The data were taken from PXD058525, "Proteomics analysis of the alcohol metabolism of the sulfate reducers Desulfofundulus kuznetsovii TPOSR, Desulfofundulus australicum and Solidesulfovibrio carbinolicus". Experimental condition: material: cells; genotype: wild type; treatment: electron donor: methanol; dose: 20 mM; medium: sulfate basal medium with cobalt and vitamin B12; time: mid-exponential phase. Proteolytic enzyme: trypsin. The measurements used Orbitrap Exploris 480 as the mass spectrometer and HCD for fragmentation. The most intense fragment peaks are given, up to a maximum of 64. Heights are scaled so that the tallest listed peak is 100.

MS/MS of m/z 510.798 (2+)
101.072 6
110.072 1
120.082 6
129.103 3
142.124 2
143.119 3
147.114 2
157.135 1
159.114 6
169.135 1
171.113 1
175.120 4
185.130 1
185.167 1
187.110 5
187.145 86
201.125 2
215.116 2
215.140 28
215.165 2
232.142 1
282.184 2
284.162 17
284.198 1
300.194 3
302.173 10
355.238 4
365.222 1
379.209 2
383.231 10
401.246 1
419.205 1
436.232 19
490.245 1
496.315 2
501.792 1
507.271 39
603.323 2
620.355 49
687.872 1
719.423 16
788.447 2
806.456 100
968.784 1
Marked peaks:
ion	m/z
y1+ +R	175.120
y2+ +G	232.142
y3+ +F	379.209
y4+ +G	436.232
y5+ +A	507.271
y6+ +L	620.355
y7+ +V	719.423
y8+ +S	806.456
b2+ +TL	215.140
b3+ +S	302.173
b4+ +V	401.246
y2-NH3+	215.116
y4-NH3+	419.205
y5-NH3+	490.245
y6-NH3+	603.323
y8-H2O+	788.447
b3-H2O+	284.162
b4-H2O+	383.231
b5-H2O+	496.315
a2+	187.145
parent-H2O++	501.792
int. LA-CO	157.135
int. SV-CO	159.114
int. LA	185.130
int. SV	187.110
int. LS	201.125
int. LSV-H2O	282.184
int. VLA	284.198
int. LSV	300.194
immonium F	120.082
Sequence: TLSVLAGFGR (almost certain)
Mods: none
Chemical formula: C46H77N13O13
Calculated mass: 1019.5764 Da
Bonds covered: 8 of 9
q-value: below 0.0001
Protein: Outer membrane homotrimeric porin (C3Y92_13650, A0A4P6I2X6)
Order not fixed by the main ion series: T1-L2